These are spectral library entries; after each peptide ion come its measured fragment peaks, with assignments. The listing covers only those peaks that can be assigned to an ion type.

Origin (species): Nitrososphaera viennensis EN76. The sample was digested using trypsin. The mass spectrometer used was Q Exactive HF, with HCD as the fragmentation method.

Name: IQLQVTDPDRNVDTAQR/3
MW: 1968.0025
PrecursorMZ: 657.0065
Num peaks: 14
173.128 33 internal-VT-CO
175.119 16 y1+
201.123 20 internal-VT
225.123 19 b2-NH3+
242.150 74 b2+
355.233 12 b3+
475.261 23 y4+
480.253 10 y8++
586.293 69 y10++
694.328 17 y12++
743.864 28 y13++
807.893 31 y14++
864.434 100 y15++
919.955 20 y16-NH3++
Assignment confidence: near certain, 99%

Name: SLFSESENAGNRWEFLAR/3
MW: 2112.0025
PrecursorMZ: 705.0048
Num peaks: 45
120.080 67 F immonium
158.092 2 y1-NH3+
159.091 1 W immonium
173.128 100 a2+
175.118 11 y1+
189.086 3 internal-SE-CO
199.071 2 internal-SE-H2O
201.123 33 b2+
207.112 7 internal-FS-CO
217.081 4 internal-SE
217.096 3 internal-FS-H2O
229.129 2 y2-NH3+
235.107 6 internal-FS
246.155 2 y2+
330.181 2 b3-H2O+
348.191 5 b3+
417.213 2 b4-H2O+
435.223 2 b4+
506.307 6 y4+
546.249 1 b5-H2O+
574.799 4 y9++
610.316 4 y10++
635.350 1 y5+
638.300 3 y16+++
658.826 2 y11-NH3++
667.341 11 y11++
731.862 7 y12++
732.362 8 y12++ isotope
766.369 2 y13-H2O++
766.868 2 y13-NH3++
775.376 39 y13++
821.430 3 y6+
830.892 5 y14-H2O++
831.397 6 y14-H2O++ isotope
839.897 28 y14++
840.399 33 y14++ isotope
874.406 4 y15-H2O++
874.906 10 y15-NH3++
883.414 90 y15++
947.942 7 y16-H2O++
948.441 12 y16-NH3++
956.948 86 y16++
1131.571 3 y9-NH3+
1202.601 2 y10-NH3+
1316.645 2 y11-NH3+
Assignment confidence: near certain, 99%

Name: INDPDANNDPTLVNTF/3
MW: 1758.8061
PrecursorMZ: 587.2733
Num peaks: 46
120.080 100 F immonium
166.086 100 y1+
171.112 8 internal-PT-CO
181.096 17 internal-PT-H2O
185.091 7 internal-DP-CO
186.087 6 internal-AN
188.102 11 internal-NT-CO
199.107 15 internal-PT
202.082 6 internal-ND-CO
211.107 9 b2-NH3+
213.086 18 internal-DP
214.118 9 internal-VN
215.138 6 internal-TL
216.097 22 internal-NT
228.133 30 b2+
230.076 21 internal-ND
249.123 14 y2-H2O+
267.133 40 y2+
284.124 12 internal-PDA
294.180 19 internal-PTL-H2O
312.190 23 internal-PTL
326.133 7 b3-NH3+
328.112 14 internal-DPD
343.160 41 b3+
344.119 8 internal-NND
363.165 28 y3-H2O+
364.146 7 y3-NH3+
398.166 10 internal-PDAN
411.259 19 internal-PTLV
415.156 6 internal-DANN
462.233 7 y4-H2O+
512.210 6 internal-PDANN
525.302 9 internal-PTLVN
555.239 23 b5+
626.277 27 b6+
626.349 8 internal-PTLVNT
627.231 29 internal-PDANND
740.317 21 b7+
773.417 10 y7-H2O+
774.406 8 y7-NH3+
791.428 14 y7+
837.335 8 b8-NH3+
952.357 10 b9-NH3+
969.386 19 b9+
1149.479 17 b11-H2O+
1167.487 6 b11+
Assignment confidence: near certain, 99%